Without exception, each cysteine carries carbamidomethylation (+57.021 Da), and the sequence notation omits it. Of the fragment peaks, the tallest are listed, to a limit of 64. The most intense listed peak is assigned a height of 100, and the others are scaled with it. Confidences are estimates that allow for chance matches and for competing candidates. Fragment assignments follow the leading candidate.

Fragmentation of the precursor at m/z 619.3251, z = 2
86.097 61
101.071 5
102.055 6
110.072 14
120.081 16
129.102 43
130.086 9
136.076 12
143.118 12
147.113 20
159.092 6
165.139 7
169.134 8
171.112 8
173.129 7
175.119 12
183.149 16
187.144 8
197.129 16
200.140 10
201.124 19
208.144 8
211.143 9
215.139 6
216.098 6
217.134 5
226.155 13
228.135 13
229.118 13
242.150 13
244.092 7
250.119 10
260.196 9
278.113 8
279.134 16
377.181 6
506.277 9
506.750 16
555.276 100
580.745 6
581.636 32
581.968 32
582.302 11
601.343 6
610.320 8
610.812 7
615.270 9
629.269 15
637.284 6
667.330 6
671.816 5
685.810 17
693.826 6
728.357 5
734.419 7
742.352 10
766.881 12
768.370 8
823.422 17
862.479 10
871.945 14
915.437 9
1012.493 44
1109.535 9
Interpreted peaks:
- immonium F, 120.081
- y1, 175.119
- b2-H2O, 208.144
- b2, 226.155
- y4, 506.277
- y8 2+, 506.750
- y9 2+, 555.276
- parent-H2O 2+, 610.320
- parent-NH3 2+, 610.812
- y6, 768.370
- y7, 915.437
- y8, 1012.493
- y9, 1109.535
Sequence: KPPFFDVMTR
Posterior probability: 99%
Other possibilities: n/a
Formula: C58H88N14O14S
Bonds covered: 6 of 9
Observed mass: 1236.636 Da
Order not shown by the fragments: F5-D6, V7-T9

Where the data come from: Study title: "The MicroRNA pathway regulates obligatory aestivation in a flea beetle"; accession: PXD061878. The sample comes from Psylliodes chrysocephalus. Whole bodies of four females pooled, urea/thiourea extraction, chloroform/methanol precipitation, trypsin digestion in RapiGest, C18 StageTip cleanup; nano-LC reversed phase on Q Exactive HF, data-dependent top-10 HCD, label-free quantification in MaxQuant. Recorded for this sample: material: whole body, adult females (pool of 4). For digestion, trypsin was used. Dissociation method: HCD.